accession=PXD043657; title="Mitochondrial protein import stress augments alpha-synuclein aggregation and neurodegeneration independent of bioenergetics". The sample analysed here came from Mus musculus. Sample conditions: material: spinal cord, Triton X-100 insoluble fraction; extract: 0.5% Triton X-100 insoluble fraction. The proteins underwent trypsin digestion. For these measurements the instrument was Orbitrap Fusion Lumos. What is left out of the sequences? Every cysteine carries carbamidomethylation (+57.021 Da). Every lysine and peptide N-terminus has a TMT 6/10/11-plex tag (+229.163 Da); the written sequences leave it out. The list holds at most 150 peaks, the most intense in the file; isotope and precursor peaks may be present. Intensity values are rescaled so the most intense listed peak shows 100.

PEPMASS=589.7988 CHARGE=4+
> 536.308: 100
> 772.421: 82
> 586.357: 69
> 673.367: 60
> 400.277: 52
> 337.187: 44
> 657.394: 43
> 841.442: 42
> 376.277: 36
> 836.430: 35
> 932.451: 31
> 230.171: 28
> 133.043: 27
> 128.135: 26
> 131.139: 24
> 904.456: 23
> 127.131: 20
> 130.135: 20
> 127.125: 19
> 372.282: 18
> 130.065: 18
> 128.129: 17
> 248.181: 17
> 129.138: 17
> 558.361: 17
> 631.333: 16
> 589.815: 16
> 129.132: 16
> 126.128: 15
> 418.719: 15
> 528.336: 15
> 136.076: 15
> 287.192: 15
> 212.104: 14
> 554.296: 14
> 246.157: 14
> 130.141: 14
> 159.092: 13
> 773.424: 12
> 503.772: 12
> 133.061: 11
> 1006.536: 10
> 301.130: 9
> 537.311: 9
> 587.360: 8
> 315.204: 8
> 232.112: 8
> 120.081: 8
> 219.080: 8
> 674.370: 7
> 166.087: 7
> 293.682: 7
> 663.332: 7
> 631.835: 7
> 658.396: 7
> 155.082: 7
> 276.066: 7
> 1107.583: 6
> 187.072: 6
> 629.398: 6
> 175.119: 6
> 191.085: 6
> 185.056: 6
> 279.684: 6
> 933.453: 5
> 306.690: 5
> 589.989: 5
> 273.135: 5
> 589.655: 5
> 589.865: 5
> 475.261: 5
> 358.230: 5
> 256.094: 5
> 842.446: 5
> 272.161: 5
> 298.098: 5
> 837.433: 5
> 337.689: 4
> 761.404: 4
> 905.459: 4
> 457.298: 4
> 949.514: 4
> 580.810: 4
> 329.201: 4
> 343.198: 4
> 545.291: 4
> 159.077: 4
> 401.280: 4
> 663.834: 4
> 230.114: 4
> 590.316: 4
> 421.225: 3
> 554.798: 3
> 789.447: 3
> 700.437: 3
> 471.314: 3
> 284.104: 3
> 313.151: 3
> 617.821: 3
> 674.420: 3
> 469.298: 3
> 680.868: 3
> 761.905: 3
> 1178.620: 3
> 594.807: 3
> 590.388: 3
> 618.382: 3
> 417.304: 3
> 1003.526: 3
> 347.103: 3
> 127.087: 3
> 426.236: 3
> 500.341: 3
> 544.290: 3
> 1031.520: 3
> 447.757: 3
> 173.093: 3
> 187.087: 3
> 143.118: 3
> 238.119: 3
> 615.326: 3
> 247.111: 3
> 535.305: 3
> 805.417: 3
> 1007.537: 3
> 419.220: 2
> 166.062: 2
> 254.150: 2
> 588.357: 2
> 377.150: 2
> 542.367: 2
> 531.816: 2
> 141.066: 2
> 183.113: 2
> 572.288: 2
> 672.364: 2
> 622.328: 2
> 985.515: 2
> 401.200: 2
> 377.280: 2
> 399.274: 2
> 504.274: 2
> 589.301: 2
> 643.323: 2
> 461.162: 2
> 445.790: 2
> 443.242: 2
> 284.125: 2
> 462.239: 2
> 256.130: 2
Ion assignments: reporter ion = 126.128, reporter ion = 127.125, reporter ion = 127.131, reporter ion = 128.129, reporter ion = 128.135, reporter ion = 129.132, reporter ion = 129.138, reporter ion = 130.135, reporter ion = 130.141, reporter ion = 131.139, Imm-C(cam) = 133.043, Imm-Y = 136.076, internal-TG-H2O = 141.066, internal-AT-H2O = 155.082, internal-TG = 159.077, Imm-W = 159.092, internal-AT = 173.093, internal-AD = 187.072, internal-M[Oxidation]A-CO = 191.085, internal-ATG-H2O = 212.104, internal-M[Oxidation]A = 219.080, internal-ATG = 230.114, intact tag = 230.171, internal-VM[Oxidation] = 247.111, internal-TGL-H2O = 254.150, internal-TGL = 272.161, internal-YH-CO = 273.135, internal-DC = 276.066, b1 = 287.192, internal-HC = 298.098, internal-YH = 301.130, y3++ = 337.187, y3++ iso1 = 337.689, internal-ATGL = 343.198, internal-ADC = 347.103, a2 = 372.282, y1 = 376.277, internal-M[Oxidation]ATG = 377.150, y1 iso1 = 377.280, b2 = 400.277, b2 iso1 = 401.280, y4++ = 418.719, y4++ iso1 = 419.220, internal-YHC = 461.162, y5++ = 475.261, y6++ = 503.772, y6++ iso1 = 504.274, y2 = 536.308, y2 iso1 = 537.311, y7-H2O++ = 545.291, y7++ = 554.296, y7++ iso1 = 554.798, a3 = 558.361, y8-H2O++ = 580.810, b3 = 586.357, b3 iso1 = 587.360, a4 = 629.398, y9-CH4SO++ = 631.333, y9-CH4SO++ iso1 = 631.835, b4 = 657.394, b4 iso1 = 658.396, y9++ = 663.332, y9++ iso1 = 663.834, y3 = 673.367, y3 iso1 = 674.370, b5 = 772.421, b5 iso1 = 773.424, y4 = 836.430, y4 iso1 = 837.433, a6 = 904.456, a6 iso1 = 905.459, b6 = 932.451, b6 iso1 = 933.453, y5 = 949.514, a7 = 1003.526, y6 = 1006.536, y6 iso1 = 1007.537, b7 = 1031.520, y7 = 1107.583, y8 = 1178.620
Leading candidate: GLWADCVM[Oxidation]ATGLYHCK
Conf.: 99%
Mods: oxidation on M8
Chemical formula: C98[13C]8H164N24[15N]2O28S3
Monoisotopic mass: 2355.1580 Da
Protein match: Claudin-11 (Cldn11, Q60771)
Organism: Mus musculus
Measured neutral mass: 2355.166 Da
Residues the ladder does not order: none